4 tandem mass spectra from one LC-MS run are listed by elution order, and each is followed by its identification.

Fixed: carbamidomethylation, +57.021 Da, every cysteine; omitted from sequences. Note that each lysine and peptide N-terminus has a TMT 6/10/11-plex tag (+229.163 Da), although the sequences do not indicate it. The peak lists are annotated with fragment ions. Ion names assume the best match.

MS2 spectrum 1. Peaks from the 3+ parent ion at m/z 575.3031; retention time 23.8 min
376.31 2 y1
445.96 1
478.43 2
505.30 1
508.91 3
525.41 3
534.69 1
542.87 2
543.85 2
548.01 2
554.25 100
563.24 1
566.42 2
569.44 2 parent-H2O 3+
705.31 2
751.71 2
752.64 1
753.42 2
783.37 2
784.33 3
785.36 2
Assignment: VREM[+15.9949]EEEAEK
Confidence in the match: high
Formula: C66[13C]8H124N16[15N]2O26S
Order not fixed by the main ion series: V1-E9

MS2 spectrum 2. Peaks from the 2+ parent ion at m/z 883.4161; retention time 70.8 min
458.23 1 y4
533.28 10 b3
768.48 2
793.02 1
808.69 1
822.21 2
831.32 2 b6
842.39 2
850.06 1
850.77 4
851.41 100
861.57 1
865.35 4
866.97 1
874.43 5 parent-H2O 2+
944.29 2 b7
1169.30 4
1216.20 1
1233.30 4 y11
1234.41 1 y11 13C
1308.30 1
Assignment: GMDQGLLGM[+15.9949]CPGER
Confidence in the match: high
Formula: C68[13C]4H121N20[15N]O24S3
Order not fixed by the main ion series: G1-D3, Q4-L6, G8-C10, P11-R14

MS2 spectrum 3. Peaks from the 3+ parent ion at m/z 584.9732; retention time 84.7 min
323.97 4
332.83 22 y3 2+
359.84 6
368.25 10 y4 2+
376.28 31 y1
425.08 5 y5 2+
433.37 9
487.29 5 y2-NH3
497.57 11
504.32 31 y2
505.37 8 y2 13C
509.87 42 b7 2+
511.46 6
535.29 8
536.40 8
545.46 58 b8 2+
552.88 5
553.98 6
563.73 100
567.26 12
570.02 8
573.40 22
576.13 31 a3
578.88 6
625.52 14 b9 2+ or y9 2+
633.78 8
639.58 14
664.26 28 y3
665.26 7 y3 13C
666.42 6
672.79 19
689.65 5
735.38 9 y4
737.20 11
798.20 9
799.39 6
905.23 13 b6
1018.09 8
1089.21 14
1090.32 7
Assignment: SWTDADLACQK
Confidence in the match: very high
Formula: C70[13C]8H123N17[15N]2O24S
Order not fixed by the main ion series: S1-D6

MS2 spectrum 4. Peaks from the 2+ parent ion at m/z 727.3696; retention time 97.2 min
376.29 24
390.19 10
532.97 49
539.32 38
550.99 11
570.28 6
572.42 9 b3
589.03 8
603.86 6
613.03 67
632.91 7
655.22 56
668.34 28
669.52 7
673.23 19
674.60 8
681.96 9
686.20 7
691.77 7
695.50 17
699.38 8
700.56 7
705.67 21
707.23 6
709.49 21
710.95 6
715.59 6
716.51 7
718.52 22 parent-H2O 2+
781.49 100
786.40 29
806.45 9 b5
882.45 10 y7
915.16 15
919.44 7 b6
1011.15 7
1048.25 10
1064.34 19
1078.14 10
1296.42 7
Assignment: NVESFLEACR
Confidence in the match: high
Formula: C59[13C]4H101N16[15N]O20S
Order not fixed by the main ion series: N1-E3, S4-F5, E7-R10

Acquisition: The sample was sourced from Homo sapiens. Digestion: trypsin. Note that the data were acquired on Orbitrap Fusion with CID fragmentation. Fragment masses are of low resolution, good to about 0.5 m/z.